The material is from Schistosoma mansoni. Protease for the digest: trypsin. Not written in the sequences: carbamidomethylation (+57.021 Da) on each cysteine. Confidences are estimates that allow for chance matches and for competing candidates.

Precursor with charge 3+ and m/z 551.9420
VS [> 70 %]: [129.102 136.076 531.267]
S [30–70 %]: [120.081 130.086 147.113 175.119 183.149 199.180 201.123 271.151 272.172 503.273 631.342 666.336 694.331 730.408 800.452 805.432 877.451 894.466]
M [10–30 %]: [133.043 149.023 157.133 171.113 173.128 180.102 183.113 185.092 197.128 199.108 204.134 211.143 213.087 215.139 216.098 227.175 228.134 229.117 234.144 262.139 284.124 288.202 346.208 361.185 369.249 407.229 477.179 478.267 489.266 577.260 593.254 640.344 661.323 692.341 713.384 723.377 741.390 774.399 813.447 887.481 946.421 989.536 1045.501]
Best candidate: RNPYYCPTINLDK (prob. 99%)
Calculated monoisotopic mass: 1652.7981 Da
Precursor mass error: +3.7 ppm
Share of listed intensity explained: 33%
Bonds covered: 7 of 12
From protein: Large ribosomal subunit protein uL15 (A0A5K4F6K1)
Protein's organism: Schistosoma mansoni
Precursor neutral mass: 1652.804 Da
Explained peaks:
ion	m/z
y1	147.113
y2	262.139
y4	489.266
y7	800.452
b2	271.151
b4	531.267
b5	694.331
y1-18	129.102
y1-17	130.086
a4	503.273
a5	666.336
imm C(cam)	133.043
imm Y	136.076